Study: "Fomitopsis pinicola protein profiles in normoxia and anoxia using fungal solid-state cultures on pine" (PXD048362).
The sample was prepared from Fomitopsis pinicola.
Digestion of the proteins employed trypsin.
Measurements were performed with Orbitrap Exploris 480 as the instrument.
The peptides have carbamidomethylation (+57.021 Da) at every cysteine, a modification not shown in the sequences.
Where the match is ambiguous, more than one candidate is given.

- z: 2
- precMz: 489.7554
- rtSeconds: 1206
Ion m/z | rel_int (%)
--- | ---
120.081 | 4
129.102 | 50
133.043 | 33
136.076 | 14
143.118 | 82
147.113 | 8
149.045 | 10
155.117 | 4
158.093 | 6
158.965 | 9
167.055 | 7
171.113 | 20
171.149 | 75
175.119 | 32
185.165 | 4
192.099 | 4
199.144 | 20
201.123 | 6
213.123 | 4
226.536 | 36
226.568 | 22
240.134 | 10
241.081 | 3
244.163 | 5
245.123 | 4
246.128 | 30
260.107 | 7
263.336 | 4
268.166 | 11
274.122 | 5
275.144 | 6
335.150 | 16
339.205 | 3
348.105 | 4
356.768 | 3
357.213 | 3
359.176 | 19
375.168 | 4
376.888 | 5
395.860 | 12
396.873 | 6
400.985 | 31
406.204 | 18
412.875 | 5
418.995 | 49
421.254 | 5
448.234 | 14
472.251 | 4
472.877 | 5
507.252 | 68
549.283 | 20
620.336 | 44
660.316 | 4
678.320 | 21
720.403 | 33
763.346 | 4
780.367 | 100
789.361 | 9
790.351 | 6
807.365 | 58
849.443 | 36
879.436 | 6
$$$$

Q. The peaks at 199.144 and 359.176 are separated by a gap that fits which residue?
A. The observed gap, 160.032, agrees with the residue mass of cysteine (C) with carbamidomethylation, 160.031.

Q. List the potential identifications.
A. VVCITGSSR - secure, 99%

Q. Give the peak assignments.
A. 780.37 (y7), 171.15 (a2), 507.25 (y5), 620.34 (y6), 133.04 (imm. C(cam)), 175.12 (y1), 199.14 (b2), 359.18 (b3), 406.20 (y4), 158.09 (y1-NH3), 879.44 (y8), 763.35 (y7-NH3), 375.17 (CIT internal), 245.12 (y2-NH3)
Apparently also in the isolation window: AVEETLCR (2+, m/z 489.24): 171.11 (b2), 335.15 (y2), 448.23 (y3), 549.28 (y4), 678.32 (y5), 807.37 (y6)